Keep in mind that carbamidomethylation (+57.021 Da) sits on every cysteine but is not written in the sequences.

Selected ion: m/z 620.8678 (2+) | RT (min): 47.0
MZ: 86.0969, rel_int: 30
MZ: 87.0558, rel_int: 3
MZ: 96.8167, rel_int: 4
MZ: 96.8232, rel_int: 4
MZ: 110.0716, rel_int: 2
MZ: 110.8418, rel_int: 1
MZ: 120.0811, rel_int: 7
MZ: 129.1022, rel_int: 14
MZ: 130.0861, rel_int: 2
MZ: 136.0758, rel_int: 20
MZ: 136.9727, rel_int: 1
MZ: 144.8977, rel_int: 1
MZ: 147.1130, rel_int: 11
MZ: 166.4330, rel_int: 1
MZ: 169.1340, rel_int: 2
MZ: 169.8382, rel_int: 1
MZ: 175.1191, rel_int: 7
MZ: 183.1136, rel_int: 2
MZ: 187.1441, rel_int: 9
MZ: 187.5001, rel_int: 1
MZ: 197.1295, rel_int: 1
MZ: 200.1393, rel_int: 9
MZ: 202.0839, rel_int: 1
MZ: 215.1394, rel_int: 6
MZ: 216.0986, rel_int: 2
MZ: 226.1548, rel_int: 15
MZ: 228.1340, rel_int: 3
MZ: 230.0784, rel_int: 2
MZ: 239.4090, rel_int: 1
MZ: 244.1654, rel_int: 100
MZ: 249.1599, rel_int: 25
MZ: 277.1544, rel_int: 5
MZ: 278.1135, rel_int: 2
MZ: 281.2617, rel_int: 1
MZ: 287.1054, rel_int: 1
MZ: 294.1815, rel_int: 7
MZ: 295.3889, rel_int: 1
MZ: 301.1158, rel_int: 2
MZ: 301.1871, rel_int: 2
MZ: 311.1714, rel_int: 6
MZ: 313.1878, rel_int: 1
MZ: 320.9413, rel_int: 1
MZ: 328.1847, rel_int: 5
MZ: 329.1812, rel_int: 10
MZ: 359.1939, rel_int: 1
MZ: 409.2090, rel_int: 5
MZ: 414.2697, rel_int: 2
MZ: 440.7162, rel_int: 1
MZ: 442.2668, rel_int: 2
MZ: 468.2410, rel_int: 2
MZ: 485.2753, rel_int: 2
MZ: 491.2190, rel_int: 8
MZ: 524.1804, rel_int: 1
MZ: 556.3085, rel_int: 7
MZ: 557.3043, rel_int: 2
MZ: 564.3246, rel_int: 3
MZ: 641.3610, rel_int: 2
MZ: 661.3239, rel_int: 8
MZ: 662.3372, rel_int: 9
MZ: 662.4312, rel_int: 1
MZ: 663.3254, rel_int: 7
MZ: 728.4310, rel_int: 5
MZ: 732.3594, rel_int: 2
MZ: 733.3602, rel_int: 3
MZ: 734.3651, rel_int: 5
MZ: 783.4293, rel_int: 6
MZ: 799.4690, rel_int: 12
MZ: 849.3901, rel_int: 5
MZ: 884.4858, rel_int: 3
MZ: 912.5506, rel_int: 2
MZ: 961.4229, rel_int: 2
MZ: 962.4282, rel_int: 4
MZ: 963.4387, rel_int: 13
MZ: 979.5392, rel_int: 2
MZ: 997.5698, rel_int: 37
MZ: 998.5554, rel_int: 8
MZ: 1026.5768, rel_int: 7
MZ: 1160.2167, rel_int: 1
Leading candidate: ITNIAQLKDPK (99%)
Modified residues: none
Elemental formula: C55H97N15O17
Calculated monoisotopic mass: 1239.7187 Da
Share of listed intensity explained: 57%
Bond coverage: 9 of 10
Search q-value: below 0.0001
From protein: Glycine betaine/proline betaine-binding periplasmic protein (proX, P0AFM3)
Residues: 129-139
Stretches of unproven order: L7-K8
What each peak is: 244.1654 y2, 997.5698 b9, 86.0969 L/I immonium, 226.1548 y2-H2O, 129.1022 y1-H2O, 799.4690 y7, 147.1130 y1, 329.1812 b3, 187.1441 a2, 200.1393 int(NI-CO), 215.1394 b2, 311.1714 b3-H2O, 728.4310 y6, 228.1340 int(NI), 564.3246 y10++, 87.0558 N immonium, 641.3610 b6, 912.5506 y8, 414.2697 a4, 130.0861 y1-NH3, 485.2753 int(QLKD), 301.1871 a3, 216.0986 int(TN), 442.2668 b4, 197.1295 b2-H2O, 313.1878 int(IAQ), 359.1939 y3

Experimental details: The sample is from Escherichia coli. Sample conditions: strain: K-12; material: cell pellet; medium: M9 minimal medium with glucose. The protease here was trypsin. Which instrument and fragmentation? Q Exactive Plus and HCD.